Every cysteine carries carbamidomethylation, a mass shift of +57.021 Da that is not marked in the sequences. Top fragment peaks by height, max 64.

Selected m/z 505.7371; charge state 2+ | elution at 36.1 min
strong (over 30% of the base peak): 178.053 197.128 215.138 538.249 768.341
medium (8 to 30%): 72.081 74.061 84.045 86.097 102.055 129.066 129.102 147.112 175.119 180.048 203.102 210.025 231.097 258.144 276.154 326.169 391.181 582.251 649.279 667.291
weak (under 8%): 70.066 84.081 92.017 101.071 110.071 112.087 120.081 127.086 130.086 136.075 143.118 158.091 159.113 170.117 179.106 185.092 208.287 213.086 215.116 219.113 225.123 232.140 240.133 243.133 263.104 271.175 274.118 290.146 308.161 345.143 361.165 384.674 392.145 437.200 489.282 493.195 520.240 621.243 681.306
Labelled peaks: 147.11 -> y1 +K, 276.15 -> y2 +E, 391.18 -> y3 +D, 538.25 -> y4 +F, 667.29 -> y5 +E, 768.34 -> y6 +T, 384.67 -> y6(2+), 243.13 -> b2 +EI, 129.10 -> y1-H2O, 130.09 -> y1-NH3, 258.14 -> y2-H2O, 520.24 -> y4-H2O, 649.28 -> y5-H2O, 225.12 -> b2-H2O, 326.17 -> b3-H2O, 102.06 -> a1, 215.14 -> a2, 203.10 -> internal TE-CO, 213.09 -> internal TE-H2O, 231.10 -> internal TE, 263.10 -> internal FD, 392.15 -> internal EFD, 493.20 -> internal TEFD, 74.06 -> imm(T), 84.05 -> imm(E-H2O), 84.08 -> imm(K-NH3), 86.10 -> imm(L/I), 120.08 -> imm(F)
Candidate: EITEFDEK (prob. 0.99)
Molecular formula: C44H67N9O18 | Theoretical neutral mass: 1009.4604 Da | Error: -0.8 ppm | Bonds covered: 6 of 7 | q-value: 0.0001 | Order taken from the database: E1-I2

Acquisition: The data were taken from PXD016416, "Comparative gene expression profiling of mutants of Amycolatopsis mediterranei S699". The material is from Amycolatopsis mediterranei S699. Experimental condition: material: cells. The proteins underwent trypsin digestion. The instrument in this experiment was Q Exactive.